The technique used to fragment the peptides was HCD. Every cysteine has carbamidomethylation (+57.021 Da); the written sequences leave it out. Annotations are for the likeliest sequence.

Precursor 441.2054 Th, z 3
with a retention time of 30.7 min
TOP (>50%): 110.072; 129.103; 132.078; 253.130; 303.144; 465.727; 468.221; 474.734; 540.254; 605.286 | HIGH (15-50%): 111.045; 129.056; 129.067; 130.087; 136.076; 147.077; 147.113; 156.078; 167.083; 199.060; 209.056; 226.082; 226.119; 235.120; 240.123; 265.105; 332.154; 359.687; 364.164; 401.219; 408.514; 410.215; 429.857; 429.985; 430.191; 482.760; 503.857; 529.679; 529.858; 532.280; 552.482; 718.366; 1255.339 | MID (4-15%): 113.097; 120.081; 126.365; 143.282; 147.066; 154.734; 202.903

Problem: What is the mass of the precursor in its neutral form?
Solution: 1320.594 Da, which is the difference m/z − 1.00728 multiplied by 3.

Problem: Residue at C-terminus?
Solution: Histidine, i.e. H.

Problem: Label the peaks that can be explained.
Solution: 156.078 (y1 +H) | 253.130 (y2 +P) | 468.221 (y4 +SQ) | 605.286 (y5 +H) | 303.144 (y5^2) | 718.366 (y6 +L) | 359.687 (y6^2) | 410.215 (y7^2 +T) | 474.734 (y8^2 +E) | 540.254 (y9^2 +M) | 235.120 (y2-18) | 364.164 (y3-17) | 465.727 (y8-18^2) | 226.082 (b2-17) | 226.119 (int(QP)) | 110.072 (H immonium)

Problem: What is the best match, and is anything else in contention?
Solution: NQMETLHSQPH [0.99]